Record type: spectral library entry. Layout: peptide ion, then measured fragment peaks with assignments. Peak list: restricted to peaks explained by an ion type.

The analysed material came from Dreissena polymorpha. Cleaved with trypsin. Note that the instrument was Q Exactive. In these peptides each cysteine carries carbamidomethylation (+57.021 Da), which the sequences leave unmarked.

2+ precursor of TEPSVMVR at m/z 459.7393
70.066	100	imm(P)
72.081	53	imm(V)
74.060	24	a1
84.045	20	imm(E-H2O)
102.056	6	imm(E)
104.053	12	imm(M)
112.087	7	imm(R-NH3)
158.093	5	y1-NH3
175.119	58	y1
203.103	64	a2
231.098	17	b2
266.151	4	int. PSV-H2O
284.159	4	int. PSV
344.694	40	y6^2+
405.229	13	y3
415.203	5	int. PSVM
504.294	19	y4
591.329	47	y5
688.380	72	y6
Estimated probability: 0.99